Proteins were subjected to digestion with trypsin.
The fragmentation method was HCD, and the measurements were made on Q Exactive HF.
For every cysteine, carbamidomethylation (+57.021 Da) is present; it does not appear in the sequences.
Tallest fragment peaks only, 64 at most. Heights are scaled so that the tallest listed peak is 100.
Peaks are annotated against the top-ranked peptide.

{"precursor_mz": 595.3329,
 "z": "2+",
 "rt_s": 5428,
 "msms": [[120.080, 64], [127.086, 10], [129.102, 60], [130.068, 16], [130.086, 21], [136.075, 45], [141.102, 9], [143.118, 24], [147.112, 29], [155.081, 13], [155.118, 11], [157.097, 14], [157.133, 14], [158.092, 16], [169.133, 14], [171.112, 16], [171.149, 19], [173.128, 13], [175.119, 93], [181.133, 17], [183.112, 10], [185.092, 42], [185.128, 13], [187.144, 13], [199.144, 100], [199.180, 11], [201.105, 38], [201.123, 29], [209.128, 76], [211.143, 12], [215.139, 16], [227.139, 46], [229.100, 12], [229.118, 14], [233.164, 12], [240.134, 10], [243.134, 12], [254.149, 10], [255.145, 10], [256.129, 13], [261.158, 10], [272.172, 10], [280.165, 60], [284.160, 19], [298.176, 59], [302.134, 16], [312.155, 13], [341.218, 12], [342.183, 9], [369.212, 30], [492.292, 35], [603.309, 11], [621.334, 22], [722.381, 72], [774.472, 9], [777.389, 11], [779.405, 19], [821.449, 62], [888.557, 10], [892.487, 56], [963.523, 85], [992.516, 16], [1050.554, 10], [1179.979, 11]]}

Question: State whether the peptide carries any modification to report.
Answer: Yes, the following: an acetaldehyde adduct on the N-terminus.

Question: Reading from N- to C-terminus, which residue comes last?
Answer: R, arginine.

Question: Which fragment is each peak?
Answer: 175.119 y1 +R; 492.292 y4 +AFV; 621.334 y5 +E; 722.381 y6 +T; 821.449 y7 +V; 892.487 y8 +A; 963.523 y9 +A; 1050.554 y10 +S; 227.139 b2 +(+26)-LS; 298.176 b3 +A; 369.212 b4 +A; 158.092 y1-17; 209.128 b2-18; 280.165 b3-18; 199.144 a2; 341.218 a4; 143.118 int(AV-28); 171.112 int(AV); 173.128 int(VT-28); 183.112 int(VT-18); 201.123 int(VT); 302.134 int(TEA); 120.080 immonium F

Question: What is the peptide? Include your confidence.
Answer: (+26)-LSAAVTEAFVR - strong, 85%; or something unlisted - very weak, 15%

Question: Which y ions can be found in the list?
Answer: y1, y4, y5, y6, y7, y8, y9 and y10.

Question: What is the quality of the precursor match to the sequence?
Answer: Computed m/z 595.3324, giving +0.8 ppm error.

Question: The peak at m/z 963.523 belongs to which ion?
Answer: The signal at m/z 963.523 is annotated y9: the last 9 residues (AAVTEAFVR), charge 1+.

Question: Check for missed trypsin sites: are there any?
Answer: It has none.